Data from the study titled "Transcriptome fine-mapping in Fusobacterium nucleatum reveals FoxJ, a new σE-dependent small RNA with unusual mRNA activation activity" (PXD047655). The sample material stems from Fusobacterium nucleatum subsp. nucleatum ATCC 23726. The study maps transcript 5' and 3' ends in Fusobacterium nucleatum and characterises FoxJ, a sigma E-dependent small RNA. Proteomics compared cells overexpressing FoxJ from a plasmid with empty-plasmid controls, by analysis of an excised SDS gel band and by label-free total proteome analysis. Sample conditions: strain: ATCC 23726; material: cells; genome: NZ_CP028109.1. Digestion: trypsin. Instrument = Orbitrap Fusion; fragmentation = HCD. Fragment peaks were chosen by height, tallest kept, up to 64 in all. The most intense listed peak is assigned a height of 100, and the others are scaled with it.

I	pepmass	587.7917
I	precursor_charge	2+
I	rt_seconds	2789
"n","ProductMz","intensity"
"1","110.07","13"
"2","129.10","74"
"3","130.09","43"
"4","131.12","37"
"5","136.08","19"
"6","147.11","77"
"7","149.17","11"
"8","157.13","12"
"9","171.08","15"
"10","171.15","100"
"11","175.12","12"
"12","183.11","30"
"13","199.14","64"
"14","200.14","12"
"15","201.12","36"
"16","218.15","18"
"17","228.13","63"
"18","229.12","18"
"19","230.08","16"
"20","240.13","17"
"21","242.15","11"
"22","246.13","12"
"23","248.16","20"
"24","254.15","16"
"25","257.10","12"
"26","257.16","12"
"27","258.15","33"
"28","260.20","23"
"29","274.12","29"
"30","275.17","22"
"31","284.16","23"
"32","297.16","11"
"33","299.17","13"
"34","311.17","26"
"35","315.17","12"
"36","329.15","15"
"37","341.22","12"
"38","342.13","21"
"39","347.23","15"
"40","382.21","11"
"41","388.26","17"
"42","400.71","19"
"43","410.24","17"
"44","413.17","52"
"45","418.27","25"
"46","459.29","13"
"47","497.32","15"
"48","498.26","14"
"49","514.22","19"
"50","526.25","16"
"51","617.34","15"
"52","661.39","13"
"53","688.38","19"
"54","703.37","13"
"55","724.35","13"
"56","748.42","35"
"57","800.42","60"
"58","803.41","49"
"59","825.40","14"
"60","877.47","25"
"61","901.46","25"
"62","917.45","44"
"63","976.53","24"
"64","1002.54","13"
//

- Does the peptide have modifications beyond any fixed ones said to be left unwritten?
  Yes. Modification list: carbamidomethylation on C2.

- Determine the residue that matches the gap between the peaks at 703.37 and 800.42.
  The spacing comes out at 97.05. That corresponds to proline (P), residue mass 97.05.

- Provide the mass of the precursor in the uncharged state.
  1173.569 Da [(m/z − 1.00728) × 2].

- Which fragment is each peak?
  147.11 -> y1; 275.17 -> y2; 388.26 -> y3; 459.29 -> y4; 703.37 -> y6; 800.42 -> y7; 400.71 -> y7^2; 901.46 -> y8; 274.12 -> b2; 129.10 -> y1-H2O; 130.09 -> y1-NH3; 257.16 -> y2-H2O; 258.15 -> y2-NH3; 246.13 -> a2; 342.13 -> int PDE; 413.17 -> int PDEA; 526.25 -> int PDEAI

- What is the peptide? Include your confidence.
  IC(cam)TPDEAIQK
Probability correct: 0.99
Further peaks fit a co-eluting peptide: VVVESGSVAVTK (2+), giving 199.14 -> b2; 248.16 -> y2; 347.23 -> y3; 418.27 -> y4; 661.39 -> y7; 748.42 -> y8; 877.47 -> y9; 976.53 -> y10